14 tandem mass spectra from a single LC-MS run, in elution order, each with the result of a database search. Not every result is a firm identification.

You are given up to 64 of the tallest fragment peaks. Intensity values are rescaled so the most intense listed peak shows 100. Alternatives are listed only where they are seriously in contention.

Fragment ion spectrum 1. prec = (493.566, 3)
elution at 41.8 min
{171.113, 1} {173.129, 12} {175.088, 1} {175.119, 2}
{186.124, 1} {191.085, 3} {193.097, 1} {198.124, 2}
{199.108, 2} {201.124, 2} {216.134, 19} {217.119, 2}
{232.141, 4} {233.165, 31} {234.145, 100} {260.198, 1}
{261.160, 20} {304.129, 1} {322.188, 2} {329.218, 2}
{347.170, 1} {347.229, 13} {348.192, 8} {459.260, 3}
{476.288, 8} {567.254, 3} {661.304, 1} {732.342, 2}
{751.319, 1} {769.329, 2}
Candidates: {"[+57.0215]-QYGQNVASHDFR": "35%"}
Ions assigned:
* 175.12 = y1+
* 322.19 = y2+
* 661.30 = y5+
* 732.34 = y6+

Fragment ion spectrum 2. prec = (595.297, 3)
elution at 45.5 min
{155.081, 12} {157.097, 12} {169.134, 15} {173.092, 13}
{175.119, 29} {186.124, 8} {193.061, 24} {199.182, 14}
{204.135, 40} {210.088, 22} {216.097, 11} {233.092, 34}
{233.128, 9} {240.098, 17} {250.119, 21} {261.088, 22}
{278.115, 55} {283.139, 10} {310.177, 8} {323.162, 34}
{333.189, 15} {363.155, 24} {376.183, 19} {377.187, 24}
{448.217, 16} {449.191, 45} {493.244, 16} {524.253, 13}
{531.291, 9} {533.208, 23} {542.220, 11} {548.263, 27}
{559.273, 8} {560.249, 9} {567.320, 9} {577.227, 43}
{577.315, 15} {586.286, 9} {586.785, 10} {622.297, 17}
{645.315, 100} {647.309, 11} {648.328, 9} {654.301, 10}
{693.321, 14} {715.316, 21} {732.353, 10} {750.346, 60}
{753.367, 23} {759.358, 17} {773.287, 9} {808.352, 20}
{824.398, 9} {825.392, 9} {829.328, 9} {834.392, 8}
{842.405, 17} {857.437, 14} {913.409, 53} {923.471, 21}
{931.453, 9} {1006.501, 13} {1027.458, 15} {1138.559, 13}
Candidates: {"VGNNRPDLGTNPVC[+57.0215]NR with an M+1 precursor": "99%"}
Theoretical neutral mass: 1781.8591 Da | Backbone bonds with an ion: 9 of 15 | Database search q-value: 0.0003
Ions assigned:
* 157.10 = b2+
* 175.12 = y1+
* 323.16 = y5++
* 377.19 = b7++
* 449.19 = y3+
* 524.25 = b5-NH3+
* 548.26 = y4+
* 645.32 = y5+
* 753.37 = b7+
* 759.36 = y6+
* 842.41 = y15++
* 923.47 = b9+
* 1006.50 = b10-H2O+
* 1138.56 = b11+

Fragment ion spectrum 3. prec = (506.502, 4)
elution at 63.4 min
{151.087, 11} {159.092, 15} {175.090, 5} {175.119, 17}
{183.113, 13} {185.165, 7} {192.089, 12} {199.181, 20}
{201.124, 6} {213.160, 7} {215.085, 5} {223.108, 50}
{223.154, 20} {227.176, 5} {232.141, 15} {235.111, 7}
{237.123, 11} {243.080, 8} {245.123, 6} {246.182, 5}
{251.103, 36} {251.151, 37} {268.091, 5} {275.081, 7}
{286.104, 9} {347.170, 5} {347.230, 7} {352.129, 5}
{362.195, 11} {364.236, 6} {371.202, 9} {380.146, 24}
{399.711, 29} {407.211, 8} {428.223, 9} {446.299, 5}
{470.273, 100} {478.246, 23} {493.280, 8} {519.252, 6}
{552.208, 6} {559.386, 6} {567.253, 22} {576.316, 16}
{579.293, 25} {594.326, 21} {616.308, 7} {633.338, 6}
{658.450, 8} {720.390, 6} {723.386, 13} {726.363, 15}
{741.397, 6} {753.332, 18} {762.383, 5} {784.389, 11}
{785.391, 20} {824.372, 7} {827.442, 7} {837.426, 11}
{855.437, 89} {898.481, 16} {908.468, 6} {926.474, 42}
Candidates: {"C[+57.0215]NNPN[+0.9840]GHGHNYVVLVTVK": "50%", "C[+57.0215]NN[+0.9840]PNGHGHNYVVLVTVK": "15%", "C[+57.0215]NNPNGHGHN[+0.9840]YVVLVTVK": "10%"}
Same sequence; the site is what is uncertain.
Ions assigned, taking the likeliest candidate:
* 246.18 = y2+
* 275.08 = b2+
* 347.23 = y3+
* 446.30 = y4+
* 552.21 = b10++
* 559.39 = y5+
* 658.45 = y6+

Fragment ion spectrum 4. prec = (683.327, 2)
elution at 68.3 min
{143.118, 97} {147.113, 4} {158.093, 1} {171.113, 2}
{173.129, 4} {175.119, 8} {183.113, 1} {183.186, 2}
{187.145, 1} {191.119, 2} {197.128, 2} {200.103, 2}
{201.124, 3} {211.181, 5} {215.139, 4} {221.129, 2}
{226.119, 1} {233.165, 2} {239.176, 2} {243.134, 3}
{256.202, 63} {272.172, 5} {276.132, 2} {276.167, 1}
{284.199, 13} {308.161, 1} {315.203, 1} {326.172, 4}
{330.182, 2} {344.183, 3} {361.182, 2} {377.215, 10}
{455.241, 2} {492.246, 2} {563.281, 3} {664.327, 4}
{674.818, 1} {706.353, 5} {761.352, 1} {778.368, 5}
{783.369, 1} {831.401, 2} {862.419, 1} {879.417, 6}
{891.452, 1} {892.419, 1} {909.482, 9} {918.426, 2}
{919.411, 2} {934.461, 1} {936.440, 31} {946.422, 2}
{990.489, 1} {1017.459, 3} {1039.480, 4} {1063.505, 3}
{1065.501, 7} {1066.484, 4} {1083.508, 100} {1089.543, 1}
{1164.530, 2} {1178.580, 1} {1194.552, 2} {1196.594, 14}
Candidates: {"VTFADTSMTTYK with an M+1 precursor": "80%"}
Ions assigned:
* 147.11 = y1+
* 173.13 = a2+
* 183.11 = b2-H2O+
* 201.12 = b2+
* 330.18 = b3-H2O+
* 831.40 = y7+
* 946.42 = y8+
* 1017.46 = y9+
* 1164.53 = y10+

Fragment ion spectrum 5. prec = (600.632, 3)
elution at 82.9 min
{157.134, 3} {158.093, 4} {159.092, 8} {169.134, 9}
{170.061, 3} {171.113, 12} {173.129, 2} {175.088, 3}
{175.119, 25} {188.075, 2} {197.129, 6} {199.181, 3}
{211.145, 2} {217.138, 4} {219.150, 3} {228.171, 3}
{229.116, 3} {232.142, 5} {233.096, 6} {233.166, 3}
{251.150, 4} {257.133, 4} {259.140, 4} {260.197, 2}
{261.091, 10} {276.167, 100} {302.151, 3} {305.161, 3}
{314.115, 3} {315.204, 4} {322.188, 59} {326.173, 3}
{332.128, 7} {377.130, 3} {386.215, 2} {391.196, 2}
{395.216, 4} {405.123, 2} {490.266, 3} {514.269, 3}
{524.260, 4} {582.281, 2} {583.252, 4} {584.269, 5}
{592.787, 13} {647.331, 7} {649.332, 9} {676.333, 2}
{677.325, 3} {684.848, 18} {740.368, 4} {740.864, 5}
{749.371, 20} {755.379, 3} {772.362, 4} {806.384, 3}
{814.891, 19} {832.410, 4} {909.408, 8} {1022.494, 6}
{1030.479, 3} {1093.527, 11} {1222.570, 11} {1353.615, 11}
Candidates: {"GLMEALHEELREDTR with an M+1 precursor": "99%"}
Theoretical neutral mass: 1797.8679 Da | Backbone bonds with an ion: 11 of 14 | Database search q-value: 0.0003
Ions assigned:
* 158.09 = y1-NH3+
* 171.11 = b2+
* 175.12 = y1+
* 233.10 = internal-ME-CO
* 251.15 = internal-LH
* 259.14 = y2-NH3+
* 261.09 = internal-ME
* 276.17 = y2+
* 302.15 = b3+
* 314.12 = internal-MEA-H2O
* 322.19 = internal-ALH
* 332.13 = internal-MEA
* 391.20 = y3+
* 395.22 = y6++
* 524.26 = y8++
* 584.27 = y9-NH3++
* 592.79 = y9++
* 649.33 = y10++
* 676.33 = y5+
* 684.85 = y11++
* 740.37 = y12-H2O++
* 740.86 = y12-NH3++
* 749.37 = y12++
* 806.38 = y13-NH3++
* 814.89 = y13++
* 1030.48 = y8-NH3+

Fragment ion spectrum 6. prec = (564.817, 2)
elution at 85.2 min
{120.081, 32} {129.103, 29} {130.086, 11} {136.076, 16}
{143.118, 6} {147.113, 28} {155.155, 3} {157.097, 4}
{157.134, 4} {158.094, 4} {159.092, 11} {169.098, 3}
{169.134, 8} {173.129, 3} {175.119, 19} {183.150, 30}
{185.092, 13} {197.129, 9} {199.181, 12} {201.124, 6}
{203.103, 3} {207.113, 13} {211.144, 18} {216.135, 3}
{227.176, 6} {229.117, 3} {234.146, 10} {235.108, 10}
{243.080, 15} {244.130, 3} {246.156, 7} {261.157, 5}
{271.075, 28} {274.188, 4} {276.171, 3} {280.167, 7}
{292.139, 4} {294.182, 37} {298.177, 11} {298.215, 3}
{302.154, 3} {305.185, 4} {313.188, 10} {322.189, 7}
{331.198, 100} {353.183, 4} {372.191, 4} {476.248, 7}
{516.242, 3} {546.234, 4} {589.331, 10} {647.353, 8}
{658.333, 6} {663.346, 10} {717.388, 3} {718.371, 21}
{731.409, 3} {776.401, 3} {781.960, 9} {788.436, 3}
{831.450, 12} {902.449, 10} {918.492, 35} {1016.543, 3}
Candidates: {"[+26.0157]-LASIELTEAR": "80%"}
Ions assigned:
* 158.09 = y1-NH3+
* 175.12 = y1+
* 183.15 = a2+
* 211.14 = b2+
* 246.16 = y2+
* 280.17 = b3-H2O+
* 298.18 = b3+
* 476.25 = y4+
* 589.33 = y5+
* 718.37 = y6+
* 831.45 = y7+
* 918.49 = y8+

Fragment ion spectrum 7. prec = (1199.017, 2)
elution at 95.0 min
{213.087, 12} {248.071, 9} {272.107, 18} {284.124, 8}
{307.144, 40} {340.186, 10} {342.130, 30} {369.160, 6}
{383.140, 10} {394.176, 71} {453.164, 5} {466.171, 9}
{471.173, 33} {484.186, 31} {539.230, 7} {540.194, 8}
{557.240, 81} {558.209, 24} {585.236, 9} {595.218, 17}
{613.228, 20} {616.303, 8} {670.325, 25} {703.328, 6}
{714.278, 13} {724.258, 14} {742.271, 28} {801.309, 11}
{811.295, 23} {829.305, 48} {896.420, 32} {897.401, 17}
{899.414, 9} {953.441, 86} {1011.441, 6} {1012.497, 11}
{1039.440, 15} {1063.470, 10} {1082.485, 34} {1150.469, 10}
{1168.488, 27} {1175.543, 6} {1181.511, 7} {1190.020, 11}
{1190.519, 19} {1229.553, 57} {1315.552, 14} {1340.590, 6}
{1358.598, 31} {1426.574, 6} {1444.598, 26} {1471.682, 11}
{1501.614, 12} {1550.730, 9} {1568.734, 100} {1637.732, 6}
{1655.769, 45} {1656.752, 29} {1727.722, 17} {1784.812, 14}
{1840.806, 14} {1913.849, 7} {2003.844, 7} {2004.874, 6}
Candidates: {"C[+39.9949]KPDEESPLEFEGPEIYSC[+57.0215]K": "75%"}
Ions assigned:
* 213.09 = internal-PD
* 248.07 = internal-SC[+57.0215]
* 272.11 = b2+
* 284.12 = internal-EGP
* 307.14 = y2+
* 340.19 = internal-PLE
* 342.13 = internal-PDE
* 369.16 = b3+
* 394.18 = y3+
* 471.17 = internal-PDEE
* 484.19 = b4+
* 539.23 = y4-H2O+
* 557.24 = y4+
* 558.21 = internal-PDEES
* 585.24 = a5+
* 595.22 = b5-H2O+
* 613.23 = b5+
* 616.30 = internal-PLEFE
* 670.33 = y5+
* 714.28 = a6+
* 724.26 = b6-H2O+
* 742.27 = b6+
* 801.31 = a7+
* 811.30 = b7-H2O+
* 829.31 = b7+
* 896.42 = y7+
* 953.44 = y8+
* 1011.44 = a9+
* 1039.44 = b9+
* 1063.47 = y18++
* 1082.49 = y9+
* 1150.47 = b10-H2O+
* 1168.49 = b10+
* 1190.02 = parent-H2O++
* 1190.52 = parent-H2O++ M+1
* 1229.55 = y10+
* 1315.55 = b11+
* 1340.59 = y11-H2O+
* 1358.60 = y11+
* 1426.57 = b12-H2O+
* 1444.60 = b12+
* 1471.68 = y12+
* 1501.61 = b13+
* 1550.73 = y13-H2O+
* 1568.73 = y13+
* 1655.77 = y14+
* 1727.72 = b15+
* 1784.81 = y15+
* 1840.81 = b16+
* 1913.85 = y16+

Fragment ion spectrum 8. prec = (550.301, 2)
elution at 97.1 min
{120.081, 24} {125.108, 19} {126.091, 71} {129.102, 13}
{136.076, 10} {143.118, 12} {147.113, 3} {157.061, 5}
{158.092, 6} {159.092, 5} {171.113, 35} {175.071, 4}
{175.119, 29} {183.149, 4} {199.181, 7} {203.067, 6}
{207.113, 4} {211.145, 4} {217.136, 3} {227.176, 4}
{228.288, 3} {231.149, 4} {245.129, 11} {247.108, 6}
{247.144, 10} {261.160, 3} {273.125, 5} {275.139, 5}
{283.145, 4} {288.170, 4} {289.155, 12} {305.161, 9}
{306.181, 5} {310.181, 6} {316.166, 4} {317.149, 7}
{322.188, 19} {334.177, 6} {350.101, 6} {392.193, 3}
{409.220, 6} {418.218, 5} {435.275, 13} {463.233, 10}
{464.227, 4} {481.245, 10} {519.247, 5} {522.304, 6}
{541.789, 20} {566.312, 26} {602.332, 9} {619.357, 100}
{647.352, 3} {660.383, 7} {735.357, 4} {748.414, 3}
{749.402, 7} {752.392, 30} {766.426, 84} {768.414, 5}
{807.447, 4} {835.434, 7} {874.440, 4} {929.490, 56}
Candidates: {"[+42.0106]-KYFPLSFR": "90%"}
Theoretical neutral mass: 1098.5862 Da | Backbone bonds with an ion: 7 of 7 | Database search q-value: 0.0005
Ions assigned:
* 120.08 = Imm-F
* 136.08 = Imm-Y
* 143.12 = a1+
* 158.09 = y1-NH3+
* 171.11 = b1+
* 175.12 = y1+
* 183.15 = internal-PL-CO
* 211.15 = internal-PL
* 217.14 = internal-FP-CO
* 245.13 = internal-FP
* 305.16 = y2-NH3+
* 306.18 = a2+
* 310.18 = y5++
* 316.17 = b2-H2O+
* 317.15 = b2-NH3+
* 322.19 = y2+
* 334.18 = b2+
* 392.19 = y3-NH3+
* 409.22 = y3+
* 463.23 = b3-H2O+
* 481.25 = b3+
* 522.30 = y4+
* 541.79 = parent-NH3++
* 602.33 = y5-NH3+
* 619.36 = y5+
* 748.41 = y6-H2O+
* 749.40 = y6-NH3+
* 766.43 = y6+
* 929.49 = y7+

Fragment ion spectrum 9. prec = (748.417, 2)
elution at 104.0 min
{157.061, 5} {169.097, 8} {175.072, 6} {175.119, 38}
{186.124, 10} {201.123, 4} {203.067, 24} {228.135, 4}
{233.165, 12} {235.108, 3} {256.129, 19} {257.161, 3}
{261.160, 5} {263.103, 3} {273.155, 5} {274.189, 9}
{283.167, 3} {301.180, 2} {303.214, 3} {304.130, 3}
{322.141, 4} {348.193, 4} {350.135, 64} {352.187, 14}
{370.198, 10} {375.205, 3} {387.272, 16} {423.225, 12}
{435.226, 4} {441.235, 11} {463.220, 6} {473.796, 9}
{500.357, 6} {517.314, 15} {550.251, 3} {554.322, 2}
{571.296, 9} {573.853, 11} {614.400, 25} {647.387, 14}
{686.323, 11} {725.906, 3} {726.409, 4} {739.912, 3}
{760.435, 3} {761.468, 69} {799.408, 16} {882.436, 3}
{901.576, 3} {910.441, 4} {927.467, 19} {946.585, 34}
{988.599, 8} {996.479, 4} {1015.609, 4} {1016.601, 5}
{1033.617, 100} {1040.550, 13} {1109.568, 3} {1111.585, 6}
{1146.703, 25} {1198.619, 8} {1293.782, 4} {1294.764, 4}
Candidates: {"SDFLSK[+57.0215]FNILVR": "90%"}
Theoretical neutral mass: 1494.8195 Da | Backbone bonds with an ion: 10 of 11 | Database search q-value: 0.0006
Ions assigned:
* 175.07 = a2+
* 175.12 = y1+
* 201.12 = internal-LS
* 203.07 = b2+
* 228.14 = internal-NI
* 233.17 = internal-FL-CO
* 235.11 = internal-DF-CO
* 257.16 = y2-NH3+
* 261.16 = internal-FL
* 263.10 = internal-DF
* 273.16 = internal-SK[+57.0215]
* 274.19 = y2+
* 322.14 = a3+
* 348.19 = internal-FLS
* 350.14 = b3+
* 375.21 = internal-FNI
* 387.27 = y3+
* 435.23 = a4+
* 463.22 = b4+
* 473.80 = y7++
* 500.36 = y4+
* 517.31 = y8++
* 550.25 = b5+
* 573.85 = y9++
* 614.40 = y5+
* 647.39 = y10++
* 739.91 = parent-NH3++
* 761.47 = y6+
* 882.44 = b7+
* 946.59 = y7+
* 996.48 = b8+
* 1015.61 = y8-H2O+
* 1033.62 = y8+
* 1109.57 = b9+
* 1146.70 = y9+
* 1293.78 = y10+

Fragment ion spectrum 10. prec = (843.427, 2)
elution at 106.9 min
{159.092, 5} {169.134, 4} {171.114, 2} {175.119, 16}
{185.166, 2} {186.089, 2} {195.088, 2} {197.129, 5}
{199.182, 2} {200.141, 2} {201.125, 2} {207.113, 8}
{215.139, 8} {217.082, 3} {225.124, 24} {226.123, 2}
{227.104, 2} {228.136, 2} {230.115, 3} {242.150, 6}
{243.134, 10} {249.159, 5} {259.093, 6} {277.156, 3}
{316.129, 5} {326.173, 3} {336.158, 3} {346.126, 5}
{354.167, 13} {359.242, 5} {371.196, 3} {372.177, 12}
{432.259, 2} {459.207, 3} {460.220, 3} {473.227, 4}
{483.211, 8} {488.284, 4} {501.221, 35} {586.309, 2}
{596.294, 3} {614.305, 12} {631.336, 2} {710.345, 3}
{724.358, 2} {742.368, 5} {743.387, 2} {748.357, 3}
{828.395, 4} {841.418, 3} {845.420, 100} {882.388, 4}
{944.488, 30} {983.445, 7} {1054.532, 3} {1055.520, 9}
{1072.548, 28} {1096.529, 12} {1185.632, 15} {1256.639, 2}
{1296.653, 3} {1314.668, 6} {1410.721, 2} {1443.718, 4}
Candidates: {"[+42.0106]-LSEELQVPMEEALR": "80%"}
Ions assigned:
* 169.13 = internal-VP-CO
* 175.12 = y1+
* 197.13 = internal-VP
* 200.14 = internal-QV-CO
* 215.14 = a2+
* 217.08 = internal-SE
* 225.12 = b2-H2O+
* 228.14 = internal-QV
* 242.15 = internal-LQ
* 243.13 = b2+
* 259.09 = internal-EE
* 346.13 = internal-SEE
* 354.17 = b3-H2O+
* 359.24 = y3+
* 371.20 = internal-ELQ
* 372.18 = b3+
* 459.21 = internal-SEEL
* 473.23 = a4+
* 483.21 = b4-H2O+
* 488.28 = y4+
* 501.22 = b4+
* 586.31 = a5+
* 596.29 = b5-H2O+
* 614.31 = b5+
* 724.36 = b6-H2O+
* 742.37 = b6+
* 828.40 = y7-NH3+
* 845.42 = y7+
* 944.49 = y8+
* 1054.53 = y9-H2O+
* 1055.52 = y9-NH3+
* 1072.55 = y9+
* 1185.63 = y10+
* 1296.65 = y11-H2O+
* 1314.67 = y11+
* 1443.72 = y12+

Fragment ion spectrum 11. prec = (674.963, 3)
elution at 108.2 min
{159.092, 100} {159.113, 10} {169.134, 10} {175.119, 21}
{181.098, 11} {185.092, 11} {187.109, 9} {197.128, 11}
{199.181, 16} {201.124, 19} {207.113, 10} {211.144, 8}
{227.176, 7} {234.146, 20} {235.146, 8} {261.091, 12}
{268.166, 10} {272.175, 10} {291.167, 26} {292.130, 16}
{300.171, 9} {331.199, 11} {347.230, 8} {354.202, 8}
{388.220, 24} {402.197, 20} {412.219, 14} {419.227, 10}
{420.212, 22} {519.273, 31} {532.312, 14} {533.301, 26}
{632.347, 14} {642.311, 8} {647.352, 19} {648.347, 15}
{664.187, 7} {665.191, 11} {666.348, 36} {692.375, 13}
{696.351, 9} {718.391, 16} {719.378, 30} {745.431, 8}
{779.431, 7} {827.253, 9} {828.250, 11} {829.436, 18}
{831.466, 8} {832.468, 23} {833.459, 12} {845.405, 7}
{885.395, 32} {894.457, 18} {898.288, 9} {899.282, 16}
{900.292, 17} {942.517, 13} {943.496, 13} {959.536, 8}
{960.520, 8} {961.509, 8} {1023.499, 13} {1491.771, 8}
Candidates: {"MNC[+57.0215]MEYAYQLWLQ[+0.9840]GSK": "45%", "MN[+0.9840]C[+57.0215]MEYAYQLWLQGSK": "40%"}
Same sequence; the site is what is uncertain.
Ions assigned, taking the likeliest candidate:
* 159.09 = Imm-W
* 234.15 = y2+
* 291.17 = y3+
* 402.20 = y4-H2O+
* 420.21 = y4+
* 533.30 = y5+
* 719.38 = y6+
* 832.47 = y7+
* 942.52 = y8-H2O+
* 943.50 = y8-NH3+
* 960.52 = y8+

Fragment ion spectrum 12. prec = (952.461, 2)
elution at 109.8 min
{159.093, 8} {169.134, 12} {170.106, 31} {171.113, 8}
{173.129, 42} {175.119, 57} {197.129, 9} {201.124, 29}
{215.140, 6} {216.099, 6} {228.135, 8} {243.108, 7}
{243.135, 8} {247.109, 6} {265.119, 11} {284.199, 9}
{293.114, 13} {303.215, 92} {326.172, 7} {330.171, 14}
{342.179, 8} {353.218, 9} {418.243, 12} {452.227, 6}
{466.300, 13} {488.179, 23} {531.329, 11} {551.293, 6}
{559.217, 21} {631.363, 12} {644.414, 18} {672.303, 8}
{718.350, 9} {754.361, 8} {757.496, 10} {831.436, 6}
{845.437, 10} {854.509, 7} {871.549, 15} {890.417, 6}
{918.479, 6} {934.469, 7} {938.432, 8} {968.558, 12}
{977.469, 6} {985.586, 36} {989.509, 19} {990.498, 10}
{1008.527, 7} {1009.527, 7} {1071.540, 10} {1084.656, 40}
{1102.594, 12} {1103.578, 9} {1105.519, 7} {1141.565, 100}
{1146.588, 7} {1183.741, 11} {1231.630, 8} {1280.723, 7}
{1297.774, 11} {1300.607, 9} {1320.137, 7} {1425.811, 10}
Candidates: {"LGFNTANN[+0.9840]GFLGFNNFR": "60%"}
Ions assigned:
* 171.11 = b2+
* 175.12 = y1+
* 718.35 = b7+
* 754.36 = y6+
* 1071.54 = y9+
* 1300.61 = y11+

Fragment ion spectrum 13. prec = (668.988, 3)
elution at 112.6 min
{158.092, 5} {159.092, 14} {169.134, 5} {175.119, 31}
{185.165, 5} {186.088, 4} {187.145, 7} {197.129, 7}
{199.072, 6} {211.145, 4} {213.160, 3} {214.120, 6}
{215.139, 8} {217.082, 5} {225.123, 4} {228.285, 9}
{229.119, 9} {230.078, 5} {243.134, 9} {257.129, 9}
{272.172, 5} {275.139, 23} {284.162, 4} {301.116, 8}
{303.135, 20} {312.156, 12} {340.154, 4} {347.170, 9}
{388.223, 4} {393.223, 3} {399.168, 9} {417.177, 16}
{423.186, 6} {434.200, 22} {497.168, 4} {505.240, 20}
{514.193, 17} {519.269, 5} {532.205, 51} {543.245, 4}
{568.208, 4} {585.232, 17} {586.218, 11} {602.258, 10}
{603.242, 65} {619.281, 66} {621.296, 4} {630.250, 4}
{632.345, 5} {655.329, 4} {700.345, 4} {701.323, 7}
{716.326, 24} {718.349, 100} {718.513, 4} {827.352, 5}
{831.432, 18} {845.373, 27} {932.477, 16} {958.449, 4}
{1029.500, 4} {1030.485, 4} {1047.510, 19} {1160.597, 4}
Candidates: {"[+26.0157]-EFNDALELDTIVNASGDR": "90%"}
Theoretical neutral mass: 2003.9436 Da | Backbone bonds with an ion: 15 of 17 | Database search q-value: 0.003
Ions assigned:
* 158.09 = y1-NH3+
* 175.12 = y1+
* 185.17 = internal-IV-CO
* 186.09 = internal-NA
* 187.15 = internal-TI-CO
* 197.13 = internal-TI-H2O
* 199.07 = internal-DT-H2O
* 213.16 = internal-IV
* 214.12 = internal-VN
* 215.14 = internal-TI
* 217.08 = internal-DT
* 225.12 = internal-LE-H2O
* 229.12 = internal-LD
* 230.08 = internal-ND
* 243.13 = internal-LE
* 275.14 = a2+
* 301.12 = internal-NDA
* 303.14 = b2+
* 347.17 = y3+
* 399.17 = b3-H2O+
* 417.18 = b3+
* 434.20 = y4+
* 505.24 = y5+
* 514.19 = b4-H2O+
* 532.21 = b4+
* 585.23 = b5-H2O+
* 586.22 = b5-NH3+
* 602.26 = y6-NH3+
* 603.24 = b5+
* 619.28 = y6+
* 700.35 = y7-H2O+
* 701.32 = y7-NH3+
* 716.33 = b6+
* 718.35 = y7+
* 827.35 = b7-H2O+
* 831.43 = y8+
* 845.37 = b7+
* 932.48 = y9+
* 958.45 = b8+
* 1029.50 = y10-H2O+
* 1030.49 = y10-NH3+
* 1047.51 = y10+
* 1160.60 = y11+

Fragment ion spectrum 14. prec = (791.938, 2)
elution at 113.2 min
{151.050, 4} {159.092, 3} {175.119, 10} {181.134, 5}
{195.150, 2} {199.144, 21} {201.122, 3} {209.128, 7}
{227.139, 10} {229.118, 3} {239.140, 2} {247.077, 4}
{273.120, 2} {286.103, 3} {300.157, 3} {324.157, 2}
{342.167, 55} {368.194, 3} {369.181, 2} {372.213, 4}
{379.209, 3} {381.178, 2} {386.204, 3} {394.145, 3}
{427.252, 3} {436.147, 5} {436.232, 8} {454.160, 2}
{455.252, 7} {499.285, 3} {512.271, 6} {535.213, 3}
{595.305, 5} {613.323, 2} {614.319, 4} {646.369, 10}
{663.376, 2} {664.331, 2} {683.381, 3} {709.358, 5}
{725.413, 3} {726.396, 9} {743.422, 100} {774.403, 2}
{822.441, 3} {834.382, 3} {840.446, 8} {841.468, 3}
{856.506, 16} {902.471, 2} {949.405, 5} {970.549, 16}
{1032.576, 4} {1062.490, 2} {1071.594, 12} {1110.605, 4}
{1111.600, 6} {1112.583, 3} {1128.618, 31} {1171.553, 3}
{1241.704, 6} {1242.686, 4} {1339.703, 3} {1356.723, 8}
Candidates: {"[+42.0106]-ALDLGTNLPPLGGFR": "85%"}
Theoretical neutral mass: 1581.8515 Da | Backbone bonds with an ion: 11 of 14 | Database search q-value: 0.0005
Ions assigned:
* 175.12 = y1+
* 199.14 = a2+
* 201.12 = internal-LD-CO
* 209.13 = b2-H2O+
* 227.14 = b2+
* 229.12 = internal-LD
* 273.12 = internal-GTN
* 324.16 = b3-H2O+
* 342.17 = b3+
* 372.21 = y7++
* 379.21 = y3+
* 386.20 = internal-LGTN
* 436.23 = y4+
* 455.25 = b4+
* 512.27 = b5+
* 595.31 = b6-H2O+
* 613.32 = b6+
* 646.37 = y6+
* 709.36 = b7-H2O+
* 726.40 = y7-NH3+
* 743.42 = y7+
* 822.44 = b8-H2O+
* 840.45 = b8+
* 856.51 = y8+
* 970.55 = y9+
* 1071.59 = y10+
* 1110.61 = y11-H2O+
* 1111.60 = y11-NH3+
* 1128.62 = y11+
* 1241.70 = y12+
* 1339.70 = y13-NH3+
* 1356.72 = y13+

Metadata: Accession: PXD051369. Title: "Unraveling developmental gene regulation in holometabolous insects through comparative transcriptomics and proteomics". Organism(s): Bombyx mori. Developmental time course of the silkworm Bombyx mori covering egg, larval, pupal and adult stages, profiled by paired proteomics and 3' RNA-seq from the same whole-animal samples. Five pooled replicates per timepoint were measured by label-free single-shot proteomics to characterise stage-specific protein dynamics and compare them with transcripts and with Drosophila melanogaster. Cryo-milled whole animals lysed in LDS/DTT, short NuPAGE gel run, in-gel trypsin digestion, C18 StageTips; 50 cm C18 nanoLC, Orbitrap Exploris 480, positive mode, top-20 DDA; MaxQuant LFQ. Sample conditions: material: whole animal; time: egg, freshly laid (white); stage: egg. The peptides come from proteins digested with trypsin. Instrument: Orbitrap Exploris 480 (fragmentation by HCD).